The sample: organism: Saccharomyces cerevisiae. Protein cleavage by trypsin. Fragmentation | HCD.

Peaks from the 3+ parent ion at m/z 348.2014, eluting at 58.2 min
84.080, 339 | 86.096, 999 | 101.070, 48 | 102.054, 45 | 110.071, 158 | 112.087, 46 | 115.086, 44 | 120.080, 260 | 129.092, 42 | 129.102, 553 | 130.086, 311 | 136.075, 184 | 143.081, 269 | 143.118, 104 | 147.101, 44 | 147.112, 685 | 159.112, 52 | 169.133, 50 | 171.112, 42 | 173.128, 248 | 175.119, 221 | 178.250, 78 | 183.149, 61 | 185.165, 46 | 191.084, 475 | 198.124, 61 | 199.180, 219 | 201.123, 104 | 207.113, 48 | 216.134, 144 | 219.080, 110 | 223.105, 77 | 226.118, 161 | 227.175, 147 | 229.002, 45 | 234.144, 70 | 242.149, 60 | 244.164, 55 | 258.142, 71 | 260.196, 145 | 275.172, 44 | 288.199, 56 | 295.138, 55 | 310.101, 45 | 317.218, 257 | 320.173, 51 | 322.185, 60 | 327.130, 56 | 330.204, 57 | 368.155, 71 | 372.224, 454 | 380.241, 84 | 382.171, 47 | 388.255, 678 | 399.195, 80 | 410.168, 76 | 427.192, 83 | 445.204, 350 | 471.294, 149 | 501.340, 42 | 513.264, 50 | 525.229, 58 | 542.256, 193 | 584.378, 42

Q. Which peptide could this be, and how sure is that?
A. SKNDPIAGLK, probability 99%

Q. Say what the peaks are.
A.
147.11 → y1
260.20 → y2
317.22 → y3
159.11 → y3 2+
388.26 → y4
501.34 → y5
216.13 → b2
445.20 → b4
223.11 → b4 2+
542.26 → b5
129.10 → y1-H2O
130.09 → y1-NH3
198.12 → b2-H2O
427.19 → b4-H2O
525.23 → b5-NH3
143.12 → int. GL-CO
171.11 → int. GL
242.15 → int. IAG
327.13 → int. NDP
84.08 → Imm-K-NH3
86.10 → Imm-L/I